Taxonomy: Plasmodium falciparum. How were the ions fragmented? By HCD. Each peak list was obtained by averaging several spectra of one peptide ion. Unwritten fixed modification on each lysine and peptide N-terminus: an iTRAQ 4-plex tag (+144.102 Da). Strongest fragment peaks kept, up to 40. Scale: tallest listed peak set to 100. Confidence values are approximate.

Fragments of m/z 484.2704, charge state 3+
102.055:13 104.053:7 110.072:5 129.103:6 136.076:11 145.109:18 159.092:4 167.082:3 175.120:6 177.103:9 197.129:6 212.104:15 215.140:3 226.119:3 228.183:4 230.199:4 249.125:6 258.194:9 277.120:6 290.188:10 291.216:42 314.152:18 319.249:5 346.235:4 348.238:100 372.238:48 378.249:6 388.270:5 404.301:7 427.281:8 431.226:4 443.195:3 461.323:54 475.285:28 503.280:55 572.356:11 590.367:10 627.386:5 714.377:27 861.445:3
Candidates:
* LNMPNFELGK | 99%
Chemical formula: C60[13C]6H107N15[15N]2O17S
Monoisotopic mass: 1449.7894 Da
Stretches of unproven order: P4-N5
Peak assignments:
291.216 y1
348.238 y2
461.323 y3
590.367 y4
258.194 b1
372.238 b2
503.280 b3
714.377 b5
861.445 b6
572.356 y4-H2O
230.199 a1
475.285 a3
212.104 internal PN
249.125 internal FE-CO
277.120 internal FE
102.055 imm. E
104.053 imm. M
145.109 tag ion